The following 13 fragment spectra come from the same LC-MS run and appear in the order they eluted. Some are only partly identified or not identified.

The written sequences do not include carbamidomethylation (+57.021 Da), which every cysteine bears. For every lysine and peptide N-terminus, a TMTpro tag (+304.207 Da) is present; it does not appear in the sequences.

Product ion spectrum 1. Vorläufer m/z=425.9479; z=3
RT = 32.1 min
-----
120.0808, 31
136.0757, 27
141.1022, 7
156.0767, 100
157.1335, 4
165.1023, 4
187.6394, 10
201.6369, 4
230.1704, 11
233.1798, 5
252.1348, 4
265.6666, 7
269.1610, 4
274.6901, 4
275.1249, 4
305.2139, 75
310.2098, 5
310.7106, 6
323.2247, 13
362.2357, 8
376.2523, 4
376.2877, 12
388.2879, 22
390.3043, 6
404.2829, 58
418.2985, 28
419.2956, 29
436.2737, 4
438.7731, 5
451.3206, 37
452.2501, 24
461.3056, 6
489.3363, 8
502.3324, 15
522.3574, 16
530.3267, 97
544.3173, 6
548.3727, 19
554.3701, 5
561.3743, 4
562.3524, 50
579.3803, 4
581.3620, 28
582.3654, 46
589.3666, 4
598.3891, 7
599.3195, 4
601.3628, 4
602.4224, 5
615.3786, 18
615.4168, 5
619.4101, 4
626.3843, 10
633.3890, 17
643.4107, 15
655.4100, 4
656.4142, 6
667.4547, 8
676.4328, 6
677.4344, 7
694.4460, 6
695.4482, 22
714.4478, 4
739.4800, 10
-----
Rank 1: VPPGPAK isolated at M+2 (confidence 0.55)
Identified fragments: [(305.2139, "whole tag"), (310.2098, "y3^2"), (310.7106, "y3^2 isotope"), (376.2877, "a1"), (404.2829, "b1"), (451.3206, "y1"), (522.3574, "y2"), (598.3891, "b3"), (619.4101, "y3"), (655.4100, "b4"), (656.4142, "b4 isotope"), (676.4328, "y4"), (677.4344, "y4 isotope")]

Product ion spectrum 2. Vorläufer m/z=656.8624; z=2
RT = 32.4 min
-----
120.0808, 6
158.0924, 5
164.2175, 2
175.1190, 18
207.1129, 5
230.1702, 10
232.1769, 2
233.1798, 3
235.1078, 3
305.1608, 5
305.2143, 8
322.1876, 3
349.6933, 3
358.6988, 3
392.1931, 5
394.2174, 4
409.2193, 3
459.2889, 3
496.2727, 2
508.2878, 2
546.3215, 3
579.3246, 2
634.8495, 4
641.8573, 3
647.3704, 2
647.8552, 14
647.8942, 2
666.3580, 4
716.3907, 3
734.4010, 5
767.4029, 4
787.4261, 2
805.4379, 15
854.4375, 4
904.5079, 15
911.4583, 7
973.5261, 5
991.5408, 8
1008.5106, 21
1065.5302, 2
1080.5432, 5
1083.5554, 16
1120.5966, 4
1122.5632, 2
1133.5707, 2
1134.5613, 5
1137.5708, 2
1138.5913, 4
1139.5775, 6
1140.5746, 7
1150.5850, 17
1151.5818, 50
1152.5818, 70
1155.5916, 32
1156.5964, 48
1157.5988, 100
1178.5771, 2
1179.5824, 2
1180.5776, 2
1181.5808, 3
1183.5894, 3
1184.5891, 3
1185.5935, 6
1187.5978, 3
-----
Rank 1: PGSTSAVSFR (confidence 0.99)
Formula: C51[13C]7H94N14[15N]2O18
Protein match: Vesicle-associated membrane protein-associated protein A (Vapa, Q9WV55)
Identified fragments: [(120.0808, "imm. F"), (158.0924, "y1-NH3"), (175.1190, "y1"), (305.1608, "y2-NH3"), (305.2143, "whole tag"), (322.1876, "y2"), (392.1931, "y3-NH3"), (409.2193, "y3"), (459.2889, "b2"), (508.2878, "y4"), (546.3215, "b3"), (579.3246, "y5"), (647.3704, "b4"), (647.8552, "p-H2O^2"), (666.3580, "y6"), (716.3907, "b5-H2O"), (734.4010, "b5"), (767.4029, "y7"), (787.4261, "b6-H2O"), (805.4379, "b6"), (854.4375, "y8"), (904.5079, "b7"), (911.4583, "y9"), (973.5261, "b8-H2O"), (991.5408, "b8"), (1120.5966, "b9-H2O")]

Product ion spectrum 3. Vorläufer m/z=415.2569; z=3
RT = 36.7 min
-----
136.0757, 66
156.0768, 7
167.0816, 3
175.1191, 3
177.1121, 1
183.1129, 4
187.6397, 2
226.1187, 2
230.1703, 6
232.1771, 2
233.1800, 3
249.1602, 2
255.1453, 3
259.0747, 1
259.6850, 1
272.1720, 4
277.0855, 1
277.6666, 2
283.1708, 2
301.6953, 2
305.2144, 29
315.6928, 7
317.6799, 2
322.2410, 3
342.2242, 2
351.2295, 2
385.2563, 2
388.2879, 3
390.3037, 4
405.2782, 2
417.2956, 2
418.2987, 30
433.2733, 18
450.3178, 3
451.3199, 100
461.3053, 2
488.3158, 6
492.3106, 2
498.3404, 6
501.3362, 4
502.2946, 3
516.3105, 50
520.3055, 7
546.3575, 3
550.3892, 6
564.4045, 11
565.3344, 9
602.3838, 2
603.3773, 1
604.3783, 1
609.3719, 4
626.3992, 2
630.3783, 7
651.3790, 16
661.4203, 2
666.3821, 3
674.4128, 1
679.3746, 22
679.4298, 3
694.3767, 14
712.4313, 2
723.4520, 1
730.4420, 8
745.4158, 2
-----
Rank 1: QSPQLLPR isolated at M+1 (confidence 0.90)
Formula: C49[13C]7H96N14[15N]2O15
Protein match: Metaxin (Mtx3, D3YTP3)
Identified fragments: [(175.1191, "y1"), (255.1453, "y2-NH3"), (272.1720, "y2"), (305.2144, "whole tag"), (385.2563, "y3"), (405.2782, "a1"), (433.2733, "b1"), (492.3106, "a2"), (498.3404, "y4"), (502.2946, "b2-H2O"), (520.3055, "b2"), (609.3719, "y5-NH3"), (626.3992, "y5"), (723.4520, "y6"), (745.4158, "b4")]

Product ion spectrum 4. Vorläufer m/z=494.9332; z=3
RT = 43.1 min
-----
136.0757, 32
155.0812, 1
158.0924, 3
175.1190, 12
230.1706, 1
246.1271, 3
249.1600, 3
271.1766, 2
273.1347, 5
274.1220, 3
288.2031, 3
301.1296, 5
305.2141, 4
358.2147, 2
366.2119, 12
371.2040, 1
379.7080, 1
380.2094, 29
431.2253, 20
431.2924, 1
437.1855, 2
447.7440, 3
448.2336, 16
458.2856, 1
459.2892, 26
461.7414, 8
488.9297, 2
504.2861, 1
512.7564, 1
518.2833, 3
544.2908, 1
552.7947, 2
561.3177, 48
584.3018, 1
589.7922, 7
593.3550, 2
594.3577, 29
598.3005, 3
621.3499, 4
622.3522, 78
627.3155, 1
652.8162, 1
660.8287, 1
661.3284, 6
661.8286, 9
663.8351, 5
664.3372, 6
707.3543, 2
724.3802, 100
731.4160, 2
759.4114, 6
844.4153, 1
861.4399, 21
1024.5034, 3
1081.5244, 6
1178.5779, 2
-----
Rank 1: PGYHYICLR (confidence 0.99)
Formula: C62[13C]7H104N16[15N]2O16S
Identified fragments: [(136.0757, "imm. Y"), (158.0924, "y1-NH3"), (175.1190, "y1"), (246.1271, "internal-IC-CO"), (271.1766, "y2-NH3"), (273.1347, "internal-YH-CO"), (274.1220, "internal-IC"), (288.2031, "y2"), (301.1296, "internal-YH"), (305.2141, "whole tag"), (371.2040, "b4-H2O^2"), (380.2094, "b4^2"), (431.2253, "y6^2"), (431.2924, "a2"), (437.1855, "internal-YIC"), (448.2336, "y3"), (459.2892, "b2"), (461.7414, "b5^2"), (488.9297, "p-H2O^3"), (512.7564, "y7^2"), (518.2833, "b6^2"), (544.2908, "y4-NH3"), (561.3177, "y4"), (594.3577, "a3"), (598.3005, "b7^2"), (622.3522, "b3"), (707.3543, "y5-NH3"), (724.3802, "y5"), (731.4160, "a4"), (759.4114, "b4"), (844.4153, "y6-NH3"), (861.4399, "y6"), (1024.5034, "y7"), (1081.5244, "y8")]

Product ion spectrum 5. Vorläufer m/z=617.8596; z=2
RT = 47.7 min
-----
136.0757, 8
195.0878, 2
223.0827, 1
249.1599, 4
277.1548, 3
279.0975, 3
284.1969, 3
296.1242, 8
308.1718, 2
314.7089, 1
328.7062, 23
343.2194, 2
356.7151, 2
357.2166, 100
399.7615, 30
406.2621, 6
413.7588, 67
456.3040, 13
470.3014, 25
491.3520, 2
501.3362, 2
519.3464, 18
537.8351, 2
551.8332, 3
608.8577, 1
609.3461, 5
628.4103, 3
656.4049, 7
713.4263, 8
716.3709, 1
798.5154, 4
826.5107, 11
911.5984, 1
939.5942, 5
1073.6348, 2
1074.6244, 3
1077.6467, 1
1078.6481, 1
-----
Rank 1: TIHGLIYN (confidence 0.99)
Formula: C51[13C]7H92N12[15N]2O15
Identified fragments: [(136.0757, "imm. Y"), (195.0878, "internal-HG"), (249.1599, "internal-IY-CO"), (277.1548, "internal-IY"), (279.0975, "y2-NH3"), (284.1969, "internal-GLI"), (296.1242, "y2"), (308.1718, "internal-IHG"), (357.2166, "b4^2"), (406.2621, "b1"), (413.7588, "b5^2"), (470.3014, "b6^2"), (491.3520, "a2"), (501.3362, "b2-H2O"), (519.3464, "b2"), (551.8332, "b7^2"), (608.8577, "p-H2O^2"), (609.3461, "p-NH3^2"), (628.4103, "a3"), (656.4049, "b3"), (713.4263, "b4"), (716.3709, "y6"), (798.5154, "a5"), (826.5107, "b5"), (911.5984, "a6"), (939.5942, "b6")]

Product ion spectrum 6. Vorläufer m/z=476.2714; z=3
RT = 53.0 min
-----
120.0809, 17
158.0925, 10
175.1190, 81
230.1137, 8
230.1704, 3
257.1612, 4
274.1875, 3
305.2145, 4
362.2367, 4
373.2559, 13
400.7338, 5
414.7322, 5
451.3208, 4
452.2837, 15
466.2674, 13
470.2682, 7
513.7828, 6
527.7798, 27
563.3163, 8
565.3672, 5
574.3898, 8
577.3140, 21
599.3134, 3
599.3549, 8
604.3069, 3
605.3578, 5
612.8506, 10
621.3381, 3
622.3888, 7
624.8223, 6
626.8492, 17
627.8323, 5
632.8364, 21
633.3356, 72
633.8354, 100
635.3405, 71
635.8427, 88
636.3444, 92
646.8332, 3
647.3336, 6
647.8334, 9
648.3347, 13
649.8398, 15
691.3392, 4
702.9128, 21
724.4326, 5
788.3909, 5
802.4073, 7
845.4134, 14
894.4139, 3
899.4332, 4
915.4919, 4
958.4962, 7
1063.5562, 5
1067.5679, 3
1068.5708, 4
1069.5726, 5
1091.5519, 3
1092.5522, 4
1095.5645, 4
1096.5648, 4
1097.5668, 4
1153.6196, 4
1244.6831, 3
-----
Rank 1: FIGPSPEVVR, carrying a sodium ion in place of a proton (+21.982 Da) at an undetermined site (confidence 0.90)
Identified fragments: [(120.0809, "imm. F"), (158.0925, "y1-NH3"), (175.1190, "y1"), (257.1612, "y2-NH3"), (274.1875, "y2"), (305.2145, "whole tag"), (373.2559, "y3"), (452.2837, "b1"), (470.2682, "p-H2O^3"), (565.3672, "b2"), (604.3069, "y5-NH3"), (621.3381, "y5"), (622.3888, "b3"), (691.3392, "y6-NH3"), (788.3909, "y7-NH3"), (845.4134, "y8-NH3"), (958.4962, "y9-NH3"), (1153.6196, "b8")]

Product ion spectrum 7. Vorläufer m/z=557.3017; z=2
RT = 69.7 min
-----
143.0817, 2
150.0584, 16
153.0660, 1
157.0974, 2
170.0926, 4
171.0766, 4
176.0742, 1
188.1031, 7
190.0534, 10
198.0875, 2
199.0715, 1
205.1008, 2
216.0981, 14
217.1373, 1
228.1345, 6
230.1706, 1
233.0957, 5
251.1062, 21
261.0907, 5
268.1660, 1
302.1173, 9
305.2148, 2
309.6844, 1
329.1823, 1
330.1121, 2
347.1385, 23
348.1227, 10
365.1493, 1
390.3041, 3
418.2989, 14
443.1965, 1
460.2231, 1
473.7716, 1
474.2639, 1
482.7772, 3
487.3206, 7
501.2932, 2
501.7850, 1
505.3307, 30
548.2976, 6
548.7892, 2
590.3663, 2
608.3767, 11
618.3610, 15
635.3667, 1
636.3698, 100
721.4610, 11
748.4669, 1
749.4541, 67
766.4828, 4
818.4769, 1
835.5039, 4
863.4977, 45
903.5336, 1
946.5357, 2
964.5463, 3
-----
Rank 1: LSMINTM (confidence 0.99)
Formula: C41[13C]7H85N9[15N]2O14S2
Protein match: Endophilin-A1 (Sh3gl2, Q62420)
Identified fragments: [(150.0584, "y1"), (188.1031, "internal-NT-CO"), (198.0875, "internal-NT-H2O"), (216.0981, "internal-NT"), (228.1345, "internal-IN"), (233.0957, "y2-H2O"), (251.1062, "y2"), (305.2148, "whole tag"), (329.1823, "internal-INT"), (347.1385, "y3-H2O"), (348.1227, "y3-NH3"), (365.1493, "y3"), (390.3041, "a1"), (418.2989, "b1"), (460.2231, "y4-H2O"), (487.3206, "b2-H2O"), (505.3307, "b2"), (548.2976, "p-H2O^2"), (548.7892, "p-NH3^2"), (608.3767, "a3"), (618.3610, "b3-H2O"), (636.3698, "b3"), (721.4610, "a4"), (749.4541, "b4"), (835.5039, "a5"), (863.4977, "b5"), (946.5357, "b6-H2O"), (964.5463, "b6")]

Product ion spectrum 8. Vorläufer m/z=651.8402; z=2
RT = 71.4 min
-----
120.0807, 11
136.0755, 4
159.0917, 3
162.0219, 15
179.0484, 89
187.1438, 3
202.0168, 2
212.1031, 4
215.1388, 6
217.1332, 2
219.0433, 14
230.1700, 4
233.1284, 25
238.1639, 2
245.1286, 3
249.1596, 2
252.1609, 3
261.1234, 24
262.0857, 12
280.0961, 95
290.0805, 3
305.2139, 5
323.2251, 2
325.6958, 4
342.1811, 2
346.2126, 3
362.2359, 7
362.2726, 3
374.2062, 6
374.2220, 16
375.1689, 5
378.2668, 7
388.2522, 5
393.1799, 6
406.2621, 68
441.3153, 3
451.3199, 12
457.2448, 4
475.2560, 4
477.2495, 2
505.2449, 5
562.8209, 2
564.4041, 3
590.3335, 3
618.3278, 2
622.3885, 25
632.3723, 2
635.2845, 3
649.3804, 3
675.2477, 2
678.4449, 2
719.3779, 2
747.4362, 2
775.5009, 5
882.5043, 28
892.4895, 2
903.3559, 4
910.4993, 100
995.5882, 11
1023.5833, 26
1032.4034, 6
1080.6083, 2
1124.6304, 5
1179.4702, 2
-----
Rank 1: TPFPYITC (confidence 0.99)
Formula: C55[13C]7H92N10[15N]2O16S
Protein match: Drebrin (Dbn1, Q9QXS6)
Identified fragments: [(120.0807, "imm. F"), (136.0755, "imm. Y"), (179.0484, "y1"), (187.1438, "internal-IT-CO"), (215.1388, "internal-IT"), (217.1332, "internal-PF-CO"), (233.1284, "internal-PY-CO"), (245.1286, "internal-PF"), (261.1234, "internal-PY"), (262.0857, "y2-H2O"), (280.0961, "y2"), (305.2139, "whole tag"), (342.1811, "internal-PFP"), (374.2062, "internal-PYI"), (375.1689, "y3-H2O"), (378.2668, "a1"), (393.1799, "y3"), (406.2621, "b1"), (475.2560, "internal-PYIT"), (505.2449, "internal-PFPY"), (618.3278, "internal-PFPYI"), (622.3885, "a3"), (632.3723, "b3-H2O"), (635.2845, "y5-H2O"), (719.3779, "internal-PFPYIT"), (747.4362, "b4"), (882.5043, "a5"), (892.4895, "b5-H2O"), (910.4993, "b5"), (995.5882, "a6"), (1023.5833, "b6"), (1124.6304, "b7")]

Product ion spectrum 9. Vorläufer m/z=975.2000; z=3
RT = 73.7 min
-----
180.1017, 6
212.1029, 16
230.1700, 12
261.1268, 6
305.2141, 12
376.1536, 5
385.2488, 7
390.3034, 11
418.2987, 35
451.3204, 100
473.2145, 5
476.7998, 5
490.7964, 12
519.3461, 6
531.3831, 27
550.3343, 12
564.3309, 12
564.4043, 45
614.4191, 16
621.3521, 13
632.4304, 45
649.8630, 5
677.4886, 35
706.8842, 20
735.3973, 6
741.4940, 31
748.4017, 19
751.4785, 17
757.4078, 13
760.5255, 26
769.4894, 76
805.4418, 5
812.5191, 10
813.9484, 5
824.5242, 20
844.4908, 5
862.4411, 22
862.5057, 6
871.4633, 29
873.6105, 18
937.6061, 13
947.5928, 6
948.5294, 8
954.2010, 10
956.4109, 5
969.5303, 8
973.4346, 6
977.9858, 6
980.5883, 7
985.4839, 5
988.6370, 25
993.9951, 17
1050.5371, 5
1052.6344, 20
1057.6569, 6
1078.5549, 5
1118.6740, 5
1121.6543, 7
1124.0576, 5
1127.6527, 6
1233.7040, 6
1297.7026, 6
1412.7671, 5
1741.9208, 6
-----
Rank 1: IITHPNFNGNTLDNDIM[Dioxidation]LIK (confidence 0.85)
Formula: C117[13C]14H213N29[15N]4O39S
Protein match: Trypsin (P00761)
Identified fragments: [(212.1029, "internal-PN"), (305.2141, "whole tag"), (385.2488, "b4^2"), (390.3034, "a1"), (418.2987, "b1"), (451.3204, "y1"), (473.2145, "internal-PNFN"), (490.7964, "b6^2"), (531.3831, "b2"), (564.3309, "b7^2"), (564.4043, "y2"), (614.4191, "b3-H2O"), (621.3521, "b8^2"), (632.4304, "b3"), (649.8630, "b9^2"), (677.4886, "y3"), (706.8842, "b10^2"), (741.4940, "a4"), (748.4017, "b11-H2O^2"), (751.4785, "b4-H2O"), (757.4078, "b11^2"), (769.4894, "b4"), (805.4418, "b12-NH3^2"), (813.9484, "b12^2"), (871.4633, "b13^2"), (969.5303, "p-NH3^3"), (980.5883, "b6"), (1124.0576, "b17^2"), (1127.6527, "b7"), (1297.7026, "y8"), (1412.7671, "b10"), (1741.9208, "b13")]

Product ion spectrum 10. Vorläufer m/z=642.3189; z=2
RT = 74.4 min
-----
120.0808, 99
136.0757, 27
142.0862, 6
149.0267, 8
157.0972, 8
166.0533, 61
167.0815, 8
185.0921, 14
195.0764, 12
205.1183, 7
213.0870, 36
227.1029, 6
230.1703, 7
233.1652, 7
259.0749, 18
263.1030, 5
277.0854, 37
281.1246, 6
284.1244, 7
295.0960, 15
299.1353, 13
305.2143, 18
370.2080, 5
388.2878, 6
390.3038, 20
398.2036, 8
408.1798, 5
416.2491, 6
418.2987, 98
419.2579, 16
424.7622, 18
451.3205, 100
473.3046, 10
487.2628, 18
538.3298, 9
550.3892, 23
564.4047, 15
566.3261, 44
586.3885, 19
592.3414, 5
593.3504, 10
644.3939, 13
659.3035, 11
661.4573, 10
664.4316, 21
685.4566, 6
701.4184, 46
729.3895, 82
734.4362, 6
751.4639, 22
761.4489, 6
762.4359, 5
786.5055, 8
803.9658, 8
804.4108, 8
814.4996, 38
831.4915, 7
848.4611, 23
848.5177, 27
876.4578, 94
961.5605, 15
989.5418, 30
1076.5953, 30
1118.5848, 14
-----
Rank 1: NFYFLEM[Oxidation] (confidence 0.99)
Formula: C55[13C]7H87N9[15N]2O16S
Protein match: Propionyl-CoA carboxylase alpha chain, mitochondrial (Pcca, Q91ZA3)
Identified fragments: [(120.0808, "imm. F"), (136.0757, "imm. Y"), (166.0533, "y1"), (277.0854, "y2-H2O"), (295.0960, "y2"), (305.2143, "whole tag"), (408.1798, "y3"), (419.2579, "b1"), (538.3298, "a2"), (566.3261, "b2"), (729.3895, "b3"), (848.4611, "a4"), (876.4578, "b4"), (989.5418, "b5"), (1118.5848, "b6")]

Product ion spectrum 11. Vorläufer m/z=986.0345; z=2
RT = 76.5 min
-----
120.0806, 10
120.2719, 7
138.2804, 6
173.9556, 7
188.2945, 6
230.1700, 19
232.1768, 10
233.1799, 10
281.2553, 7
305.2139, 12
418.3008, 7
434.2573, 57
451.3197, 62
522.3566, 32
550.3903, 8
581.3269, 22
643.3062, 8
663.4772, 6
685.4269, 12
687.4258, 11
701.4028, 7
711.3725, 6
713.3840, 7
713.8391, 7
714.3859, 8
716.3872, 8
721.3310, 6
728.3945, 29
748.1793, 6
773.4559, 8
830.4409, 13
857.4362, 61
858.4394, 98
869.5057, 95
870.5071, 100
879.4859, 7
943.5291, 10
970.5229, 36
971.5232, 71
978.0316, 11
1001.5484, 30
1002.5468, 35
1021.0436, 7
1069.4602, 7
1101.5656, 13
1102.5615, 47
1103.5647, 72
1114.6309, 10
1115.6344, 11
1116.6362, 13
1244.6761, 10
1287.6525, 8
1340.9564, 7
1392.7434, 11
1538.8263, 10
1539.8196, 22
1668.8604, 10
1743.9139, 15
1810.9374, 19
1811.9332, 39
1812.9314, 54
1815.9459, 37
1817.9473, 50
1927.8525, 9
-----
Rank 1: EFFEIMPSYAK isolated at M+1 (confidence 0.99)
Formula: C81[13C]14H142N14[15N]4O24S
Protein match: Propionyl-CoA carboxylase beta chain, mitochondrial (Pccb, Q99MN9)
Identified fragments: [(120.0806, "imm. F"), (305.2139, "whole tag"), (434.2573, "b1"), (451.3197, "y1"), (522.3566, "y2"), (581.3269, "b2"), (685.4269, "y3"), (728.3945, "b3"), (857.4362, "b4"), (858.4394, "b4 isotope"), (869.5057, "y5"), (870.5071, "y5 isotope"), (970.5229, "b5"), (971.5232, "b5 isotope"), (1101.5656, "b6"), (1102.5615, "b6 isotope")]

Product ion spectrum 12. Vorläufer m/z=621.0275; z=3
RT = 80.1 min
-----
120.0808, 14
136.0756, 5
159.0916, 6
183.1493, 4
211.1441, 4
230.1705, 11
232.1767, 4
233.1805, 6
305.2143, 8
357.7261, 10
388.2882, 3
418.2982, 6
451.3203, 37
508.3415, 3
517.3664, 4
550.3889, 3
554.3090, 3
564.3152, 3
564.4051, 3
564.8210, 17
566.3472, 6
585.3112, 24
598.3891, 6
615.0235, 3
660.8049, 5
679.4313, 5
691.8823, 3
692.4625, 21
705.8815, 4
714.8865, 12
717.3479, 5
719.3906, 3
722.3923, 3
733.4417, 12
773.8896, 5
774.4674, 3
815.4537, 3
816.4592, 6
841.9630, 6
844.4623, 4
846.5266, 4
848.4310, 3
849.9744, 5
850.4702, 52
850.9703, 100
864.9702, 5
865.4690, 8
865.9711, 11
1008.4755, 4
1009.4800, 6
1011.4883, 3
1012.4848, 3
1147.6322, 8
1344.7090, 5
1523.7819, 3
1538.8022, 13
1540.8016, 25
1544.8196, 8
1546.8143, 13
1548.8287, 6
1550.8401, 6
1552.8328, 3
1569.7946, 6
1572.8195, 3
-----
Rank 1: LVSELWDAGIK and a sodium ion in place of a proton (+21.982 Da), position not fixed by the fragments (confidence 0.90)
Protein match: Histidine--tRNA ligase, cytoplasmic (Hars1, Q61035)
Identified fragments: [(159.0916, "imm. W"), (305.2143, "whole tag"), (418.2982, "b1"), (451.3203, "y1"), (517.3664, "b2"), (564.4051, "y2"), (564.8210, "y7^2"), (615.0235, "p-H2O^3"), (692.4625, "y4"), (722.3923, "y10^2"), (733.4417, "b4"), (846.5266, "b5"), (1344.7090, "y9")]

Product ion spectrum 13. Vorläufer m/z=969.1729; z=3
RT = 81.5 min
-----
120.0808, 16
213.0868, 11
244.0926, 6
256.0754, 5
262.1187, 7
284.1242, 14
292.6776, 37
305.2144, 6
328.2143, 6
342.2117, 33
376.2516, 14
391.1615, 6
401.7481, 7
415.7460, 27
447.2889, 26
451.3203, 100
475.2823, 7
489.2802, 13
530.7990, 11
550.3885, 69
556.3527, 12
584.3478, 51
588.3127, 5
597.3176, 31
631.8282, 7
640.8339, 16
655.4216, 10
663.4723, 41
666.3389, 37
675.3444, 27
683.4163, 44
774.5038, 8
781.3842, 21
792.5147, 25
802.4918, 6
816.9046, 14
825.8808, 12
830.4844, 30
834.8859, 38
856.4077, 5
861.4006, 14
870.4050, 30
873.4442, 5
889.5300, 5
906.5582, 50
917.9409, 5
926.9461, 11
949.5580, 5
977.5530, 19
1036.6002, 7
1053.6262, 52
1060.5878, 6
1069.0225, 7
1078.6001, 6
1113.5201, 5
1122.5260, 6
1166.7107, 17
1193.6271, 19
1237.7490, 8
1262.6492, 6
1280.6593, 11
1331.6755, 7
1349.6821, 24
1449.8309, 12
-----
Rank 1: AAHVFFTDSCP[Oxidation]DALFNELVK (confidence 0.75)
Identified fragments: [(120.0808, "imm. F"), (244.0926, "internal-NE"), (262.1187, "internal-FN"), (292.6776, "b3^2"), (305.2144, "whole tag"), (342.2117, "b4^2"), (376.2516, "b1"), (391.1615, "internal-FNE"), (415.7460, "b5^2"), (447.2889, "b2"), (451.3203, "y1"), (489.2802, "b6^2"), (530.7990, "b7-H2O^2"), (550.3885, "y2"), (556.3527, "a3"), (584.3478, "b3"), (588.3127, "b8-H2O^2"), (597.3176, "b8^2"), (631.8282, "b9-H2O^2"), (640.8339, "b9^2"), (655.4216, "a4"), (663.4723, "y3"), (683.4163, "b4"), (774.5038, "y4-H2O"), (792.5147, "y4"), (802.4918, "a5"), (825.8808, "b12-H2O^2"), (830.4844, "b5"), (834.8859, "b12^2"), (861.4006, "b13-H2O^2"), (870.4050, "b13^2"), (889.5300, "y5-NH3"), (906.5582, "y5"), (917.9409, "b14-H2O^2"), (926.9461, "b14^2"), (949.5580, "a6"), (977.5530, "b6"), (1036.6002, "y6-NH3"), (1053.6262, "y6"), (1060.5878, "b7-H2O"), (1078.6001, "b7"), (1113.5201, "b17-NH3^2"), (1166.7107, "y7"), (1193.6271, "b8"), (1237.7490, "y8"), (1262.6492, "b9-H2O"), (1280.6593, "b9")]

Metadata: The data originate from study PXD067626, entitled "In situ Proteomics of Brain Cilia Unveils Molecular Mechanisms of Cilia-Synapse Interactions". Origin (species): Mus musculus. Proximity biotinylation with an Arl13b-TurboID knock-in mouse was used to map the proteome of primary cilia in brain and compare it with kidney cilia. Streptavidin-enriched biotinylated proteins from TurboID and control tissues were quantified by multiplexed TMTpro proteomics after high-pH fractionation. Sample conditions: extract: streptavidin-enriched biotinylated proteins; fraction: fraction 8. The proteins had been digested by trypsin. The peptide ions were fragmented by HCD.